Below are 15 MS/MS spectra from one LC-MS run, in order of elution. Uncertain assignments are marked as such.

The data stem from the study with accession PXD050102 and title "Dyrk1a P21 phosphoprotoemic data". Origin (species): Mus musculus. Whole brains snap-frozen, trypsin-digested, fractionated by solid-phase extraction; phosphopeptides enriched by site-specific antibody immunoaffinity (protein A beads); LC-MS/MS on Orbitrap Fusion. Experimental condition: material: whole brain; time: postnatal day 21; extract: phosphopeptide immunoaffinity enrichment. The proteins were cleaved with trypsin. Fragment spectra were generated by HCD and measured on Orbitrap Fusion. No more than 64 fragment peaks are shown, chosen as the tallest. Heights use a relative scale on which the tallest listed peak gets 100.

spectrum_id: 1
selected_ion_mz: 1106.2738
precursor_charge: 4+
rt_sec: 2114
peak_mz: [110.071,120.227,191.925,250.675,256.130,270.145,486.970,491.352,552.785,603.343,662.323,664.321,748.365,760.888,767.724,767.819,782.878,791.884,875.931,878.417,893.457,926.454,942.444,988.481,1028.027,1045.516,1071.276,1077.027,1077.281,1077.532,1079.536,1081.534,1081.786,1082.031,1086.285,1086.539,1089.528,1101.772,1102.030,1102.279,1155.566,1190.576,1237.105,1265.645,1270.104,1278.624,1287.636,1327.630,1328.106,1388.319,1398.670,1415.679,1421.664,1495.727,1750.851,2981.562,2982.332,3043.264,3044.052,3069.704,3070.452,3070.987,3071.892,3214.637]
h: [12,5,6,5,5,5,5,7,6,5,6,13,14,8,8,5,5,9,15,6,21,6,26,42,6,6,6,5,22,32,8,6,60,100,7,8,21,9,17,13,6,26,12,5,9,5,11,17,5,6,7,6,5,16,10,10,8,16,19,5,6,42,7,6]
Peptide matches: {"(+304.21)-T(+79.97)QSEESRPQSLQQPATSTTETPASPAHTTPQTQNTSGR": "low, 55%", "(+304.21)-TQS(+79.97)EESRPQSLQQPATSTTETPASPAHTTPQTQNTSGR": "very low, 30%"}
Ions assigned (top candidate): 662.323 [y6], 988.481 [y9], 1089.528 [y10], 1190.576 [y11], 1327.630 [y12], 664.321 [y12++], 1398.670 [y13], 1495.727 [y14], 748.365 [y14++], 791.884 [y15++], 1750.851 [y17], 875.931 [y17++], 926.454 [y18++], 1270.104 [y25++], 878.417 [b12++], 942.444 [b13++], 782.878 [y15-H2O++], 603.343 [b3-H3PO4], 552.785 [b7-H3PO4++], 893.457 [b13-H3PO4++], 1028.027 [b16-H3PO4++], 1237.105 [b20-H3PO4++], 1287.636 [b21-H3PO4++], 1328.106 [b21-NH3++], 1081.786 [precursor-H3PO4++++], 1101.772 [precursor-H2O++++], 256.130 [PAS internal], 270.145 [PAT internal], 110.071 [imm. H], 1082.031 [precursor-H3PO4++++ iso1], 1102.030 [precursor-H2O++++ iso1], 1102.279 [precursor-H2O++++ iso2]

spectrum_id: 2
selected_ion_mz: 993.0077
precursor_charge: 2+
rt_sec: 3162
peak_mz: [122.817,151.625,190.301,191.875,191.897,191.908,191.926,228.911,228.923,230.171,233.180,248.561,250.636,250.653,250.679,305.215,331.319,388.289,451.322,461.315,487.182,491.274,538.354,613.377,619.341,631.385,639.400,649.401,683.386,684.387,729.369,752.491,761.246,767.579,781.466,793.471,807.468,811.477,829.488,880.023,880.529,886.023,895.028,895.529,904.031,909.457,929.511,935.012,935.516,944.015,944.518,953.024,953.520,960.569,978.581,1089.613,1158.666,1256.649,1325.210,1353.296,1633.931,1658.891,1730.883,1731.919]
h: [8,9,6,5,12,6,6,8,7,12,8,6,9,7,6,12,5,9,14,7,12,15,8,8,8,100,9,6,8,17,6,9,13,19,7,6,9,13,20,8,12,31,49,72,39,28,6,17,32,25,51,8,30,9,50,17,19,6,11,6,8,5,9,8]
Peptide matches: {"(+304.21)-RST(+79.97)PT(+79.97)PELTSK(+304.21)": "moderate, 75%", "(+304.21)-RS(+79.97)TPT(+79.97)PELTSK(+304.21)": "very low, 20%"}
Ions assigned (top candidate): 451.322 [y1], 538.354 [y2], 639.400 [y3], 752.491 [y4], 978.581 [y6], 1256.649 [y8], 461.315 [b1], 729.369 [b3], 960.569 [y6-H2O], 1158.666 [y8-H3PO4], 631.385 [b3-H3PO4], 909.457 [b5-H3PO4], 944.015 [precursor-H3PO4++], 305.215 [tag ion], 944.518 [precursor-H3PO4++ iso1]

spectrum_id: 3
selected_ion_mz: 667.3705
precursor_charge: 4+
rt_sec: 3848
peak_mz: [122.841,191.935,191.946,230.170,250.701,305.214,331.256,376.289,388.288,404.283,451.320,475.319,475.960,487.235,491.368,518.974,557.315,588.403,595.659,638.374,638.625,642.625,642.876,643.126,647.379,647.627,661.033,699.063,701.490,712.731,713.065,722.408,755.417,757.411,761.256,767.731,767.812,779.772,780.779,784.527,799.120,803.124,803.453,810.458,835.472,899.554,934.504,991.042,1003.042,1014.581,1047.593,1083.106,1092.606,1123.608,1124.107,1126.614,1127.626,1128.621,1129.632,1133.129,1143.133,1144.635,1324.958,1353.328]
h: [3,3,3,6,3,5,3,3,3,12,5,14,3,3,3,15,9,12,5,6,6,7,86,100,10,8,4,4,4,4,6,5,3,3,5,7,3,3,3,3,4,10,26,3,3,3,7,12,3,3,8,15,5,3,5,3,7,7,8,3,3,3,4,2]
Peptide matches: {"(+304.21)-VAILT(+79.97)DDEEEQK(+304.21)RK(+304.21)": "very high, 99%"}
Ions assigned: 451.320 [y1], 475.960 [y6+++], 518.974 [y7+++], 835.472 [y8++], 557.315 [y8+++], 595.659 [y9+++], 404.283 [b1], 475.319 [b2], 588.403 [b3], 701.490 [b4], 934.504 [y10-H3PO4++], 991.042 [y11-H3PO4++], 1047.593 [y12-H3PO4++], 1083.106 [y13-H3PO4++], 784.527 [b5-H3PO4], 899.554 [b6-H3PO4], 1014.581 [b7-H3PO4], 376.289 [a1], 642.876 [precursor-H3PO4++++], 305.214 [tag ion], 643.126 [precursor-H3PO4++++ iso1]

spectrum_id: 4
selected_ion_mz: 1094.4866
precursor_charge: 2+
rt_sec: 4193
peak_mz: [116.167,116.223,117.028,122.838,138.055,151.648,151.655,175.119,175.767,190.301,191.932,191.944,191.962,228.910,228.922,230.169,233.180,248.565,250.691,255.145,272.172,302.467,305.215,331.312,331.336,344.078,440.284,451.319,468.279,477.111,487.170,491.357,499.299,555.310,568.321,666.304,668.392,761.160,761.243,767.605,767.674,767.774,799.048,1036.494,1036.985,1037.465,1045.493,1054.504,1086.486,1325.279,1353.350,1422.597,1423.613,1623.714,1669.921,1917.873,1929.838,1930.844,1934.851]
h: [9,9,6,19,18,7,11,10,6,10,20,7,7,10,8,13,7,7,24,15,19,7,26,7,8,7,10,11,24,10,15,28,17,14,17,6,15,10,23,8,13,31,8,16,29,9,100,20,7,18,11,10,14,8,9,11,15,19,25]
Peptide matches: {"(+304.21)-YSISSSC(+57.02)SSSGDS(+79.97)GGLPR": "high, 85%"}
Ions assigned: 175.119 [y1], 272.172 [y2], 499.299 [y5], 666.304 [y6], 468.279 [b1], 555.310 [b2], 668.392 [b3], 255.145 [y2-NH3], 568.321 [y6-H3PO4], 1422.597 [y15-H3PO4], 440.284 [a1], 1045.493 [precursor-H3PO4++], 305.215 [tag ion]

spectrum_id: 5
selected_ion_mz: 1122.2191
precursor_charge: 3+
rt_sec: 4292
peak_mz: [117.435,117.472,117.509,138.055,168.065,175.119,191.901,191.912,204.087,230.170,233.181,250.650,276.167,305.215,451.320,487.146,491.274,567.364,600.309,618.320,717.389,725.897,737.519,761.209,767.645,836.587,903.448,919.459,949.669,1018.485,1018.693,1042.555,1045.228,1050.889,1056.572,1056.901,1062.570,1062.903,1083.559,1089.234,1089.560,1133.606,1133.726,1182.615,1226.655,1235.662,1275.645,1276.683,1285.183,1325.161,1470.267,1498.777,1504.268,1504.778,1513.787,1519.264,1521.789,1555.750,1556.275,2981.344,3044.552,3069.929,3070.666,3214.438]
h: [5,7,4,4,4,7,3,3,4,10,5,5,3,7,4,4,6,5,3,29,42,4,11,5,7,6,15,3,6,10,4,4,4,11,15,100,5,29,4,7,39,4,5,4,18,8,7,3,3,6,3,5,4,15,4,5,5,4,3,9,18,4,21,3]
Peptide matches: {"(+304.21)-K(+304.21)VLS(+79.97)DS(+79.97)EEEEK(+304.21)DADVPGTSTR": "very high, 99%"}
Ions assigned: 175.119 [y1], 276.167 [y2], 618.320 [y6], 717.389 [y7], 903.448 [y9], 1018.485 [y10], 725.897 [y11++], 919.459 [y14++], 737.519 [b1], 836.587 [b2], 949.669 [b3], 600.309 [y6-H2O], 1018.693 [b4-H3PO4], 1133.726 [b5-H3PO4], 567.364 [b5-H3PO4++], 1182.615 [b12-H3PO4++], 1275.645 [b14-H3PO4++], 1089.560 [precursor-H3PO4+++], 305.215 [tag ion]

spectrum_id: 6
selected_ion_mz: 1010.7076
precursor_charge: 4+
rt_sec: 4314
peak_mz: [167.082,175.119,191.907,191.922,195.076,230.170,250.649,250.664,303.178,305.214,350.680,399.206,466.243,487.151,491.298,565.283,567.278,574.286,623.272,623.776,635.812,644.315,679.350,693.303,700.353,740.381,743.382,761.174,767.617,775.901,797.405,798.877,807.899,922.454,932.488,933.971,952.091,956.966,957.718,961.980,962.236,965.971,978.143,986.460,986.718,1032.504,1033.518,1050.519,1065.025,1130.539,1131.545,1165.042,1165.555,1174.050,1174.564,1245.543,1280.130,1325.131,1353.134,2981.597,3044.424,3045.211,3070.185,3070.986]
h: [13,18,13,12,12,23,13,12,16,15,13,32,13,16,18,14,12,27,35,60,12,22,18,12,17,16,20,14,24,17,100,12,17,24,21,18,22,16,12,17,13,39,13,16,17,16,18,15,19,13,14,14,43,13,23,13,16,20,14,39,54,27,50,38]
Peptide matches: {"(+304.21)-M(+15.99)DNEDK(+304.21)QETQSPTMSPLAS(+79.97)PPSS(+79.97)PPHYQR": "high, 85%", "(+304.21)-M(+15.99)DNEDK(+304.21)QETQSPTMSPLAS(+79.97)PPS(+79.97)SPPHYQR": "very low, 15%"}
Ions assigned (top candidate): 175.119 [y1], 303.178 [y2], 466.243 [y3], 700.353 [y5], 350.680 [y5++], 797.405 [y6], 399.206 [y6++], 1245.543 [y10], 623.272 [y10++], 567.278 [b2], 679.350 [b6++], 743.382 [b7++], 807.899 [b8++], 922.454 [b10++], 965.971 [b11++], 1065.025 [b13++], 1130.539 [b14++], 1174.050 [b15++], 1050.519 [y9-H3PO4], 574.286 [y10-H3PO4++], 693.303 [y12-H3PO4++], 956.966 [b11-H2O++], 1165.042 [b15-H2O++], 305.214 [tag ion]

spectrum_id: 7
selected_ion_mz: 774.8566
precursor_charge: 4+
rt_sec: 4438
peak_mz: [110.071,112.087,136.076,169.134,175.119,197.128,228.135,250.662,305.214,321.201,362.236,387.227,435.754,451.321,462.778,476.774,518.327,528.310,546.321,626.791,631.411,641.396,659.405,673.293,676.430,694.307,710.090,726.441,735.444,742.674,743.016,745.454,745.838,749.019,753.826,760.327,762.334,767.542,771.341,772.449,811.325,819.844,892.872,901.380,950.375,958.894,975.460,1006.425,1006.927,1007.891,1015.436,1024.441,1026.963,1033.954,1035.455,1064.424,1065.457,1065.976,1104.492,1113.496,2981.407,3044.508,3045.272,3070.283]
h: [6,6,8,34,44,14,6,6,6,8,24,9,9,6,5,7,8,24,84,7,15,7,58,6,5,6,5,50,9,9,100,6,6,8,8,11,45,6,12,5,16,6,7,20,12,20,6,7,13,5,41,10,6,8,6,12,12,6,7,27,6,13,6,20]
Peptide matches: {"(+304.21)-GPSLNPVLDYDHGS(+79.97)RSQESGYYDR": "low, 50%", "(+304.21)-GPSLNPVLDYDHGSRS(+79.97)QESGYYDR": "low, 45%"}
Ions assigned (top candidate): 175.119 [y1], 673.293 [y5], 760.327 [y6], 811.325 [y13++], 950.375 [y15++], 1007.891 [y16++], 1064.424 [y17++], 362.236 [b1], 546.321 [b3], 659.405 [b4], 762.334 [y13-H3PO4++], 819.844 [y14-H3PO4++], 901.380 [y15-H3PO4++], 958.894 [y16-H3PO4++], 1015.436 [y17-H3PO4++], 1113.496 [y19-H3PO4++], 528.310 [b3-H2O], 641.396 [b4-H2O], 518.327 [a3], 631.411 [a4], 169.134 [PV-CO internal], 197.128 [PV internal], 228.135 [LN internal], 110.071 [imm. H], 112.087 [imm. R-NH3], 136.076 [imm. Y], 305.214 [tag ion]

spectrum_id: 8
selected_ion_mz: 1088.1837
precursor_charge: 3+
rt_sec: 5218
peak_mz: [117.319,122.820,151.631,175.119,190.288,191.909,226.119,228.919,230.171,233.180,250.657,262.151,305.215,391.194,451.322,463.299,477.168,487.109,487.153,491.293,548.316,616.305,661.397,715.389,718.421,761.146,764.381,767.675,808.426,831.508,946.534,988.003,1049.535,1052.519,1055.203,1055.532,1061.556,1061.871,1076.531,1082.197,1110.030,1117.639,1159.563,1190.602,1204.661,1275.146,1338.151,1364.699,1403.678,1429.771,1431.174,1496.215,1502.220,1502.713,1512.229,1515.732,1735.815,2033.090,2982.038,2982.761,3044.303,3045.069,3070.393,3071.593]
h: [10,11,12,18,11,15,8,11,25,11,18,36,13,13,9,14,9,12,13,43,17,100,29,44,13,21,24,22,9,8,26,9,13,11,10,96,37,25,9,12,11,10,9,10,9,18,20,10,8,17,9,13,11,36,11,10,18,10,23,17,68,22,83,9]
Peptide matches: {"(+304.21)-WGLGLDDEGSSQGEPQSK(+304.21)S(+79.97)PQESR": "very high, 98%"}
Ions assigned: 175.119 [y1], 262.151 [y2], 391.194 [y3], 616.305 [y5], 764.381 [y10++], 491.293 [b1], 548.316 [b2], 661.397 [b3], 718.421 [b4], 831.508 [b5], 946.534 [b6], 1061.556 [b7], 1190.602 [b8], 1735.815 [b14], 1117.639 [y7-H3PO4], 1204.661 [y8-H3PO4], 1429.771 [y10-H3PO4], 715.389 [y10-H3PO4++], 808.426 [y12-H3PO4++], 988.003 [y16-H3PO4++], 1052.519 [y17-H3PO4++], 1110.030 [y18-H3PO4++], 1403.678 [b11-H2O], 1275.146 [b19-H3PO4++], 463.299 [a1], 1055.532 [precursor-H3PO4+++], 226.119 [PQ internal], 305.215 [tag ion]

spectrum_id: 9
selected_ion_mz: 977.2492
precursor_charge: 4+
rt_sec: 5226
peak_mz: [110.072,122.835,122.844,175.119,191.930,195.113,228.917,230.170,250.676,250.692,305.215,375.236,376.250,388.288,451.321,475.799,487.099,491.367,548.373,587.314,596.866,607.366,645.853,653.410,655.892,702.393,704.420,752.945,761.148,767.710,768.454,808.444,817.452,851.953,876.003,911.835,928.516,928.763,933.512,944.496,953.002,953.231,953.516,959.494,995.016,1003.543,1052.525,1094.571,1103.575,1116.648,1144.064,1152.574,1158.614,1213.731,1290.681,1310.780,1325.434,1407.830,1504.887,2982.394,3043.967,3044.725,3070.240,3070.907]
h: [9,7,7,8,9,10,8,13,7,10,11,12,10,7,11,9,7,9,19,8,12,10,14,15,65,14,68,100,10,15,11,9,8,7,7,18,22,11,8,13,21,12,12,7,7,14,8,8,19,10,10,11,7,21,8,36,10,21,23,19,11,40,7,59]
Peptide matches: {"(+304.21)-S(+79.97)K(+304.21)GSLEITES(+79.97)QSADAEPPPPPK(+304.21)PDLSR": "very low, 35%", "(+304.21)-SK(+304.21)GS(+79.97)LEITES(+79.97)QSADAEPPPPPK(+304.21)PDLSR": "very low, 35%", "(+304.21)-SK(+304.21)GS(+79.97)LEITESQS(+79.97)ADAEPPPPPK(+304.21)PDLSR": "very low, 10%", "(+304.21)-S(+79.97)K(+304.21)GSLEITESQS(+79.97)ADAEPPPPPK(+304.21)PDLSR": "very low, 10%"}
Ions assigned (top candidate): 175.119 [y1], 375.236 [y3], 587.314 [y5], 1213.731 [y8], 607.366 [y8++], 1310.780 [y9], 655.892 [y9++], 1407.830 [y10], 704.420 [y10++], 1504.887 [y11], 752.945 [y11++], 645.853 [b6++], 702.393 [b7++], 475.799 [b4-H3PO4++], 596.866 [b6-H3PO4++], 653.410 [b7-H3PO4++], 768.454 [b9-H3PO4++], 851.953 [b10-H3PO4++], 959.494 [b12-H3PO4++], 995.016 [b13-H3PO4++], 1052.525 [b14-H3PO4++], 1152.574 [b16-H3PO4++], 195.113 [PP internal], 305.215 [tag ion]

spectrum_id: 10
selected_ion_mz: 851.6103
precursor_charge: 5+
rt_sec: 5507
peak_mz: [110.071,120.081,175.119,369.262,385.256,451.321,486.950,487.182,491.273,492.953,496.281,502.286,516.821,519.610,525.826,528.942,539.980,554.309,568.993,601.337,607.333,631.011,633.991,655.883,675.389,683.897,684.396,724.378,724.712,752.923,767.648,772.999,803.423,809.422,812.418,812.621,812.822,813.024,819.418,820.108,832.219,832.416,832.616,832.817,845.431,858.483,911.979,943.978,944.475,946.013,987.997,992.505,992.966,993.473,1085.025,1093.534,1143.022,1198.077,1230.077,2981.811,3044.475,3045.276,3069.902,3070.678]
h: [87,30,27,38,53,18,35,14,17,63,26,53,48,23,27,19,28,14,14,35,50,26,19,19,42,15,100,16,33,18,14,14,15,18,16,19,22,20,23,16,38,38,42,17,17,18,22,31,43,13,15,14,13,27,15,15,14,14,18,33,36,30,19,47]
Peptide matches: {"(+304.21)-K(+304.21)PESPYGHLSDAPDS(+79.97)PRPVM(+15.99)TSEDSGLFS(+79.97)PIR": "low, 55%", "(+304.21)-K(+304.21)PES(+79.97)PYGHLSDAPDSPRPVM(+15.99)TSEDSGLFS(+79.97)PIR": "very low, 25%"}
Ions assigned (top candidate): 175.119 [y1], 385.256 [y3], 992.966 [y17++], 369.262 [b1++], 525.826 [b4++], 655.883 [b6++], 684.396 [b7++], 752.923 [b8++], 502.286 [b8+++], 539.980 [b9+++], 568.993 [b10+++], 607.333 [b11+++], 946.013 [b12++], 631.011 [b12+++], 858.483 [y8-H3PO4], 943.978 [y17-H3PO4++], 516.821 [b4-H2O++], 675.389 [b7-H2O++], 110.071 [imm. H], 120.081 [imm. F], 944.475 [y17-H3PO4++ iso1], 993.473 [y17++ iso1]

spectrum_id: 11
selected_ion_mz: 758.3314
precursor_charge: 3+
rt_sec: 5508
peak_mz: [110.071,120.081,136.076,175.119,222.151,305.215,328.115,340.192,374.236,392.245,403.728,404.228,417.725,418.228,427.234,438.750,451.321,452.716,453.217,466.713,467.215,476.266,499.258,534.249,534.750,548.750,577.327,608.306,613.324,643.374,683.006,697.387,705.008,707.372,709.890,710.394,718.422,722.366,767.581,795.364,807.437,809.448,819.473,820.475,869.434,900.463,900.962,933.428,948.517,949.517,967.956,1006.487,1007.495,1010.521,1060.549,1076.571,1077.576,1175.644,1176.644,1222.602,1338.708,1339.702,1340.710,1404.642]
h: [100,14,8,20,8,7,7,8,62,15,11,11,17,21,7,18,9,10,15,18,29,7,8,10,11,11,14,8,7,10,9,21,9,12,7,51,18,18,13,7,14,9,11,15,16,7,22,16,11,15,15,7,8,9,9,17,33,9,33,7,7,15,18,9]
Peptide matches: {"(+304.21)-SM(+15.99)S(+79.97)VPDDAHFSMM(+15.99)VFR": "low, 45%", "(+304.21)-SM(+15.99)S(+79.97)VPDDAHFSM(+15.99)MVFR": "low, 40%", "(+304.21)-S(+79.97)M(+15.99)SVPDDAHFSM(+15.99)MVFR": "very low, 5%"}
Ions assigned (top candidate): 175.119 [y1], 933.428 [y7], 467.215 [y7++], 392.245 [b1], 404.228 [y3-NH3], 722.366 [y6-CH4SO], 869.434 [y7-CH4SO], 1006.487 [y8-CH4SO], 1404.642 [y12-CH4SO], 608.306 [b3-H3PO4], 707.372 [b4-H3PO4], 328.115 [PDD internal], 110.071 [imm. H], 120.081 [imm. F], 305.215 [tag ion], 1007.495 [y8-CH4SO iso1]

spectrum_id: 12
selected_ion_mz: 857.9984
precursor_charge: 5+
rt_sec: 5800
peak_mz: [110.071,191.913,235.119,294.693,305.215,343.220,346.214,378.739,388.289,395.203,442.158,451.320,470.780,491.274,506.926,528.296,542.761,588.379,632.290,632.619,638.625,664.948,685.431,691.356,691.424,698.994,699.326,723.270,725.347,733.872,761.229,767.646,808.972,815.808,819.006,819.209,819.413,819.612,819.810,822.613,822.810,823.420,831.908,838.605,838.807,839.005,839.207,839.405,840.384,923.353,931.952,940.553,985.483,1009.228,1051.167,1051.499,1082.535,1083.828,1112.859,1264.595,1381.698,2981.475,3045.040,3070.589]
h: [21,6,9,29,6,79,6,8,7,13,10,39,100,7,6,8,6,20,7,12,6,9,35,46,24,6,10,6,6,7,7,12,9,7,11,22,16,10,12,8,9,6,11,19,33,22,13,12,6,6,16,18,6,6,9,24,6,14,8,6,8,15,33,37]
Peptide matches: {"(+304.21)-FRT(+79.97)PS(+79.97)ELHNDNFSLSTIAEGSHPNDDPSAPHK(+304.21)": "high, 85%"}
Ions assigned: 451.320 [y1], 588.379 [y2], 294.693 [y2++], 685.431 [y3], 343.220 [y3++], 378.739 [y4++], 940.553 [y6], 470.780 [y6++], 528.296 [y7++], 1381.698 [y10], 691.356 [y10++], 506.926 [y11+++], 831.908 [y13++], 931.952 [y15++], 1082.535 [y18++], 395.203 [b3++], 691.424 [b3-H3PO4], 346.214 [b3-H3PO4++], 542.761 [b6-H3PO4++], 235.119 [HP internal], 442.158 [PNDD internal], 110.071 [imm. H], 305.215 [tag ion]

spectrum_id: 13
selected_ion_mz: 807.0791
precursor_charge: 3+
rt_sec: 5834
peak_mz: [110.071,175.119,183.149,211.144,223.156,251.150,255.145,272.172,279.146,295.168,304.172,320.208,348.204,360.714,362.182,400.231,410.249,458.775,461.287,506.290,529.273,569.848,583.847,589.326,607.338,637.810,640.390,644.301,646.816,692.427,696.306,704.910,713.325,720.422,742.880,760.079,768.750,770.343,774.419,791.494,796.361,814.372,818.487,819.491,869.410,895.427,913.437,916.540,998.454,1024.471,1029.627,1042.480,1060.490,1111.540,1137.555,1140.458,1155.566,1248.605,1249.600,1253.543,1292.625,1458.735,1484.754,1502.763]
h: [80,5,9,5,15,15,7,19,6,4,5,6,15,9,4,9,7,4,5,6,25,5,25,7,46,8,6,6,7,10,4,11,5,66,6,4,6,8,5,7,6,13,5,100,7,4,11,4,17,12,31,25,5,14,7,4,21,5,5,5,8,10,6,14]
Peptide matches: {"(+304.21)-SNTLVPIHIEVTS(+79.97)DEQPR": "high, 90%", "(+304.21)-SNTLVPIHIEVT(+79.97)SDEQPR": "very low, 5%"}
Ions assigned (top candidate): 175.119 [y1], 272.172 [y2], 400.231 [y3], 529.273 [y4], 644.301 [y5], 1140.458 [y9], 1253.543 [y10], 506.290 [b2], 607.338 [b3], 720.422 [b4], 819.491 [b5], 916.540 [b6], 1029.627 [b7], 583.847 [b8++], 640.390 [b9++], 704.910 [b10++], 255.145 [y2-NH3], 713.325 [y6-H3PO4], 814.372 [y7-H3PO4], 913.437 [y8-H3PO4], 1042.480 [y9-H3PO4], 1155.566 [y10-H3PO4], 1292.625 [y11-H3PO4], 646.816 [y11-H3PO4++], 1502.763 [y13-H3PO4], 589.326 [b3-H2O], 692.427 [a4], 791.494 [a5], 774.419 [precursor-H3PO4+++], 183.149 [PI-CO internal], 211.144 [PI internal], 223.156 [IH-CO internal], 251.150 [IH internal], 348.204 [PIH internal], 461.287 [PIHI internal], 110.071 [imm. H]

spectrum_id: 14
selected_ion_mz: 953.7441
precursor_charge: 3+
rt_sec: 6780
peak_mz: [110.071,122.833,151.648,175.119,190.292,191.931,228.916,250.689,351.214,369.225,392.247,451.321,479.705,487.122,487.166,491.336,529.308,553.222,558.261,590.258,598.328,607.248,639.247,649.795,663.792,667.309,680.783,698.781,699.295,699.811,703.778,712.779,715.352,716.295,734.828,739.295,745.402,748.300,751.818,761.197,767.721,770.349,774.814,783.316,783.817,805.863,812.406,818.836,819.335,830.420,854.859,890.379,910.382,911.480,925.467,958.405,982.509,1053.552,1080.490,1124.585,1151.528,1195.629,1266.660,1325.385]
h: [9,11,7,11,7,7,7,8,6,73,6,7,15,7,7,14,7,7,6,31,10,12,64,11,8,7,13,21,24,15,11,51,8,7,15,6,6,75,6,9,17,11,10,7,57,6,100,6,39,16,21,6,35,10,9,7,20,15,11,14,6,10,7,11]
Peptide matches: {"(+304.21)-SHS(+79.97)FDM(+15.99)GDFAAAAAAVPGGYS(+79.97)PPR": "very high, 98%"}
Ions assigned: 175.119 [y1], 369.225 [y3], 699.295 [y5], 910.382 [y8], 1080.490 [y10], 1151.528 [y11], 392.247 [b1], 529.308 [b2], 958.405 [b5], 479.705 [b5++], 553.222 [b6++], 639.247 [b8++], 712.779 [b9++], 748.300 [b10++], 783.817 [b11++], 819.335 [b12++], 854.859 [b13++], 890.379 [b14++], 351.214 [y3-H2O], 715.352 [y7-H3PO4], 812.406 [y8-H3PO4], 911.480 [y9-H3PO4], 982.509 [y10-H3PO4], 1053.552 [y11-H3PO4], 1124.585 [y12-H3PO4], 1195.629 [y13-H3PO4], 1266.660 [y14-H3PO4], 598.328 [b3-H3PO4], 745.402 [b4-H3PO4], 590.258 [b8-H3PO4++], 663.792 [b9-H3PO4++], 703.778 [b9-H2O++], 734.828 [b11-H3PO4++], 774.814 [b11-H2O++], 770.349 [b12-H3PO4++], 805.863 [b13-H3PO4++], 110.071 [imm. H]

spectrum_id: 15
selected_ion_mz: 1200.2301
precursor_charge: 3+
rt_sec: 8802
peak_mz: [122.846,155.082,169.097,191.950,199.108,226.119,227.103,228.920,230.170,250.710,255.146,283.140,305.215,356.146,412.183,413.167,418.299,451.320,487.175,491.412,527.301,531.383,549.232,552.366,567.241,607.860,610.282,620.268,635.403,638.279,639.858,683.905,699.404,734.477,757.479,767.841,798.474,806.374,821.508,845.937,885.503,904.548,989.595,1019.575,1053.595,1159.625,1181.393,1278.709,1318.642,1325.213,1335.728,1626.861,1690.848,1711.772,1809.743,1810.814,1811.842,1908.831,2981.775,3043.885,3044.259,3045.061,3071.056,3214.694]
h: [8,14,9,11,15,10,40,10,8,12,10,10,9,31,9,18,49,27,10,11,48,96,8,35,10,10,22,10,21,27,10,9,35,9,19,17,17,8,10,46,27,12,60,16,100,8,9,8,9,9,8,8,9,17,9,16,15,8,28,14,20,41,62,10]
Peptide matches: {"(+304.21)-LLPEFDDS(+79.97)DYDDVPEEGPGAPASVM(+15.99)TK(+304.21)": "very high, 99%"}
Ions assigned: 451.320 [y1], 552.366 [y2], 699.404 [y3], 798.474 [y4], 885.503 [y5], 1053.595 [y7], 527.301 [y7++], 1278.709 [y10], 639.858 [y10++], 1335.728 [y11], 845.937 [y14++], 418.299 [b1], 531.383 [b2], 757.479 [b4], 904.548 [b5], 1019.575 [b6], 1809.743 [b12], 635.403 [y3-CH4SO], 734.477 [y4-CH4SO], 821.508 [y5-CH4SO], 989.595 [y7-CH4SO], 607.860 [y10-CH4SO++], 1626.861 [y14-CH4SO], 1318.642 [b9-H3PO4], 1711.772 [b12-H3PO4], 155.082 [GP internal], 169.097 [AP internal], 199.108 [PE-CO internal], 226.119 [PGA internal], 227.103 [PE internal], 283.140 [GPGA internal], 356.146 [PEE internal], 413.167 [PEEG internal], 567.241 [PEEGPG internal], 305.215 [tag ion]